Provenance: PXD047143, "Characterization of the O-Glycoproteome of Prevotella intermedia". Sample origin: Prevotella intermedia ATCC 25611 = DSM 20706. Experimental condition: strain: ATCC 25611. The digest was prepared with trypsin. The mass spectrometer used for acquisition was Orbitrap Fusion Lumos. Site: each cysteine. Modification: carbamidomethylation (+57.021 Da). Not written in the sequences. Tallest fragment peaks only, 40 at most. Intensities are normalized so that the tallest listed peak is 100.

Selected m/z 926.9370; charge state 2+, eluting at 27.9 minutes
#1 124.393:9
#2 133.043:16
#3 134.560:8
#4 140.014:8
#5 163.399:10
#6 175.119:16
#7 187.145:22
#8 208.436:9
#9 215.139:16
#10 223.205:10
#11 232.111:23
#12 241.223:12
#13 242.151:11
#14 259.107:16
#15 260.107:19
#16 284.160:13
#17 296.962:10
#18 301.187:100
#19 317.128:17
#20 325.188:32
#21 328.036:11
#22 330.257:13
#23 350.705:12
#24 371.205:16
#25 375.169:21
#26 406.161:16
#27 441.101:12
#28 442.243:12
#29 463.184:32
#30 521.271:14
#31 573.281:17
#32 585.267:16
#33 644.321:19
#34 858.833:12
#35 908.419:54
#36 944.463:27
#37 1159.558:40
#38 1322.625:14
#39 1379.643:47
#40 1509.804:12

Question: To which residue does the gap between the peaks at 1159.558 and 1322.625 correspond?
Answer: Gap 163.067: tyrosine (Y), residue mass 163.063.

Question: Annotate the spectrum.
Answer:
y3 +SHK	371.205
y4 +A	442.243
y5 +M	573.281
y6 +A	644.321
y10	944.463
y12 +SQ	1159.558
y13 +Y	1322.625
y14 +G	1379.643
b2 +TI	215.139
b3 +C	375.169
a2	187.145
internal-CVG	317.128
C(cam) immonium	133.043

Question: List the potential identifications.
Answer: TICVGYSQGGSVAMASHK (near certain, 99%)

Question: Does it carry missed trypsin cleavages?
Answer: Zero.

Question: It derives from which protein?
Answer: Alpha/beta hydrolase (CTM46_00255, A0A2D3LHF7), residues 224 to 241 (shared; other genes: 12).

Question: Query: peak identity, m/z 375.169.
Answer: You are looking at b3 at m/z 375.169, which corresponds to the first 3 residues (TIC), charge 1+.

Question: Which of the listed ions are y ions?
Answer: y3, y4, y5, y6, y10, y12, y13 and y14.